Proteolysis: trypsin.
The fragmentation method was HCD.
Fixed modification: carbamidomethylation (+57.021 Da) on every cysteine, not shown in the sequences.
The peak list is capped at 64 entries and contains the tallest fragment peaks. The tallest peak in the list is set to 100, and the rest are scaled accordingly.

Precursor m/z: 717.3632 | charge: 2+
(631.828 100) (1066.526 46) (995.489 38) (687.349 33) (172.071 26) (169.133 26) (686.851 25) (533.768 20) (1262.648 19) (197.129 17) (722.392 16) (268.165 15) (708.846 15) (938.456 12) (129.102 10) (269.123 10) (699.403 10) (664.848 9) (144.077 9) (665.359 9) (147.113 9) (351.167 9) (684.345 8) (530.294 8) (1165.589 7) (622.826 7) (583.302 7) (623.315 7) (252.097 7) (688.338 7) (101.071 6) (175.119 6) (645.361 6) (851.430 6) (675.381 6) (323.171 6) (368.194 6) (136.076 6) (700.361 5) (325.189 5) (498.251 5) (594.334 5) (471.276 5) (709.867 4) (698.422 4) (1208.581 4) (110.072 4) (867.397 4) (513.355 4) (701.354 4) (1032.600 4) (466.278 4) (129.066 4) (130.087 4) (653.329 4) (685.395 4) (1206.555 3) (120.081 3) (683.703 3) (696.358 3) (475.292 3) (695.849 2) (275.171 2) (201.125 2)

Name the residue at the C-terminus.
Lysine [K].

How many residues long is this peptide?
The peptide is 13 residues long.

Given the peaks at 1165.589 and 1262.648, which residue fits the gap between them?
Peak-to-peak difference 97.059; matches proline (P), residue mass 97.053.

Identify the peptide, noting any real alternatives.
[+43.0058]-QPVAGSEGAQYRK (confident)

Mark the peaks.
147.113 (y1); 466.278 (y3); 594.334 (y4); 722.392 (y6); 851.430 (y7); 995.489 (y9); 498.251 (y9 2+); 1066.526 (y10); 533.768 (y10 2+); 1165.589 (y11); 583.302 (y11 2+); 1262.648 (y12); 631.828 (y12 2+); 172.071 (b1); 269.123 (b2); 368.194 (b3); 129.102 (y1-H2O); 130.087 (y1-NH3); 622.826 (y12-H2O 2+); 623.315 (y12-NH3 2+); 252.097 (b2-NH3); 351.167 (b3-NH3); 144.077 (a1); 708.846 (parent-NH3 2+); 129.066 (internal AG); 169.133 (internal PV-CO); 197.129 (internal PV); 268.165 (internal PVA); 325.189 (internal PVAG); 101.071 (imm(Q)); 136.076 (imm(Y))